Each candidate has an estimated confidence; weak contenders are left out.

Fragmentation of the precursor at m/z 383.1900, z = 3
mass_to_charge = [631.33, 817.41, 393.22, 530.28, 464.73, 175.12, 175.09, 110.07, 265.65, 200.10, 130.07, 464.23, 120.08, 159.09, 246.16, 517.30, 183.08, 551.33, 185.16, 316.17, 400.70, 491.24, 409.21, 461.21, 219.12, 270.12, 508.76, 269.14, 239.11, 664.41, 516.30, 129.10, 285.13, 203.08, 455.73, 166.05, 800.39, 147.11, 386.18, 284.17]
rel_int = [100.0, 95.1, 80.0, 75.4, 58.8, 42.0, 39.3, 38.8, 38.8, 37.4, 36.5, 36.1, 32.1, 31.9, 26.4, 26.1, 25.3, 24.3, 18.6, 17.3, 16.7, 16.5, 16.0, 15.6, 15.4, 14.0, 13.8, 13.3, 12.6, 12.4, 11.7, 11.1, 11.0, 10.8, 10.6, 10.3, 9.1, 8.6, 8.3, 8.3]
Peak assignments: 175.12 (y1+); 246.16 (y2+); 393.22 (y3+); 530.28 (y4+); 265.65 (y4++); 631.33 (y5+); 316.17 (y5++); 817.41 (y6+); 409.21 (y6++); 508.76 (y8++); 203.08 (b2+); 400.70 (y6-NH3++); 464.23 (y7-H2O++); 464.73 (y7-NH3++); 175.09 (a2+); 200.10 (int. AQ); 239.11 (int. TH); 285.13 (int. HF); 386.18 (int. AQW); 110.07 (Imm-H); 120.08 (Imm-F); 159.09 (Imm-W)
Rank 1: MAQWTHFAR [fairly high, 90%]
Modified residues: none; Chemical formula: C52H74N16O12S; Matched intensity: 74%; Bonds covered: 8 of 8; Protein match: Carboxylesterase 3 (CES3, Q6UWW8); Residues: 497-505; Organism: Homo sapiens; Precursor neutral mass: 1146.548 Da

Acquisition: Taxon: Homo sapiens. The fragments were produced by HCD.